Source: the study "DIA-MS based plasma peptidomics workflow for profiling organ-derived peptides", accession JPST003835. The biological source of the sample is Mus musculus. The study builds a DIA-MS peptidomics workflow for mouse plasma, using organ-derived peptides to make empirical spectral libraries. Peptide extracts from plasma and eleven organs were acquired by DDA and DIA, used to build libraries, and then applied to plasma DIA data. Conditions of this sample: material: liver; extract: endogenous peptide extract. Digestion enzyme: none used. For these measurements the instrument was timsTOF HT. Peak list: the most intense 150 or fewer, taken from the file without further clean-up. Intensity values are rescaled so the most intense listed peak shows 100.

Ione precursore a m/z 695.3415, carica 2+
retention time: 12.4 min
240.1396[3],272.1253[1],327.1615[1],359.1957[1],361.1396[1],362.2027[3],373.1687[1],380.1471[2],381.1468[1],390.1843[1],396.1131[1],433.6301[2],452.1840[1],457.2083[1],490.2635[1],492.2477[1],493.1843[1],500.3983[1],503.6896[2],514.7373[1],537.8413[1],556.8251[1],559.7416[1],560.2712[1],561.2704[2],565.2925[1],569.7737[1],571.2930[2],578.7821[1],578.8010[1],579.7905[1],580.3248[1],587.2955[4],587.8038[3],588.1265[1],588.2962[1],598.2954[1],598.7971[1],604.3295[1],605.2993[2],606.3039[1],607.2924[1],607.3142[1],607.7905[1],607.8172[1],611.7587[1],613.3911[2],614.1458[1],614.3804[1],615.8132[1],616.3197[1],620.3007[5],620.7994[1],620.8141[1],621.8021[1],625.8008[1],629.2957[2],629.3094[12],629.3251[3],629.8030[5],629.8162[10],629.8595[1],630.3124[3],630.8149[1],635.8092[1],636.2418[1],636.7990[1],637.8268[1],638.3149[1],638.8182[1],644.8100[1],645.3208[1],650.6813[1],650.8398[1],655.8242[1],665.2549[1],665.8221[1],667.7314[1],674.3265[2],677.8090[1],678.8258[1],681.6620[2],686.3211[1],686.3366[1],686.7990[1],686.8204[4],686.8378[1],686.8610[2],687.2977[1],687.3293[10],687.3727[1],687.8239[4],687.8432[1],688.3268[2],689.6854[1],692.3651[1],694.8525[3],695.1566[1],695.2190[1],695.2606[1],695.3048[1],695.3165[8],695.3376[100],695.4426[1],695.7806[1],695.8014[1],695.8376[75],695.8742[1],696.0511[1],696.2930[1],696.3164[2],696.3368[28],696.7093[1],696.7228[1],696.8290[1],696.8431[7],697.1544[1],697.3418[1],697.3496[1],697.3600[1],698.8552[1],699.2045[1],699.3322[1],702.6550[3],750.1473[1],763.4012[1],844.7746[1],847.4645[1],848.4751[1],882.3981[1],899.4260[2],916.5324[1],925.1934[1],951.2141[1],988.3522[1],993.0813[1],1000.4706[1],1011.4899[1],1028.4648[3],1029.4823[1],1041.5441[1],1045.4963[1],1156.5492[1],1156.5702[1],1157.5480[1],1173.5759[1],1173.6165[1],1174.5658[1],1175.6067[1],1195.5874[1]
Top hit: TDYYRSLEKTN
Probability correct: 99%
Formula: C60H92N16O22; Explained intensity: 39%; Measured neutral mass: 1388.668 Da; Residues the ladder does not order: R5-S6
Peak assignments:
362.2027: y3
380.1471: b3
381.1468: b3 isotope
514.7373: b8++
569.7737: b9-H2O++
578.7821: b9++
587.2955: y9++
604.3295: y5
620.3007: b10-H2O++
620.7994: b10-H2O++ isotope
629.3094: b10++
629.8162: b10++ isotope
630.3124: b10++ 2nd isotope
630.8149: b10++ 3rd isotope
635.8092: y10-H2O++
644.8100: y10++
674.3265: y6-NH3
686.3366: precursor-H2O++
686.8204: precursor-NH3++
686.8378: precursor-H2O++ isotope
695.3376: precursor++
847.4645: y7
848.4751: y7 isotope
882.3981: b7-NH3
899.4260: b7
1000.4706: a8
1028.4648: b8
1156.5702: b9
1173.5759: y9